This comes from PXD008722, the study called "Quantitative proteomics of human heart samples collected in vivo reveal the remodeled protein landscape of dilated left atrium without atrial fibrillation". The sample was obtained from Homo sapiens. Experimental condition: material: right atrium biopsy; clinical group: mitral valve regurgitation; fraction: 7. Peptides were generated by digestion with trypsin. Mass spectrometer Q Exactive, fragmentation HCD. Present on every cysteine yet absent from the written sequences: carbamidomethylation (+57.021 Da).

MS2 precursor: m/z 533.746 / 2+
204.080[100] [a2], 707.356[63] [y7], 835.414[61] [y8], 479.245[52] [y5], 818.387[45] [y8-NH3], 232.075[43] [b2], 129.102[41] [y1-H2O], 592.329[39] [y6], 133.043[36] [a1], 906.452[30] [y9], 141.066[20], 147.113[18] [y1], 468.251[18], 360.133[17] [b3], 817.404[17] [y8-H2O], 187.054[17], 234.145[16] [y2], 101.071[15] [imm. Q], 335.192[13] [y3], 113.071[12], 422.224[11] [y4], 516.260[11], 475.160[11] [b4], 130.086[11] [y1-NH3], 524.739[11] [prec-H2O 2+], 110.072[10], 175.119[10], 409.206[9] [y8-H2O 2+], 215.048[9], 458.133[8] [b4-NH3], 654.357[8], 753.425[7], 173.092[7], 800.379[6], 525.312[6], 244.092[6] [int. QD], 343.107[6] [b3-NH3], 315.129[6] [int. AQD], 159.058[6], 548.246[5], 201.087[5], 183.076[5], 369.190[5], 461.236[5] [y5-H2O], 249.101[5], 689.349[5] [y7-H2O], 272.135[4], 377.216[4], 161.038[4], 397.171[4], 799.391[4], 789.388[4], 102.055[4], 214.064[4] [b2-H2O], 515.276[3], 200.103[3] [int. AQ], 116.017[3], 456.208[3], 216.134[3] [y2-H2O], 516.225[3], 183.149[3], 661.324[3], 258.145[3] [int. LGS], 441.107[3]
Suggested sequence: CAQDLGSTSK (confidence 0.99)
Elemental formula: C41H71N13O18S; Share of listed intensity explained: 76%; Protein: Talin-2 (TLN2, Q9Y4G6); Residues: 1089-1098; Species: Homo sapiens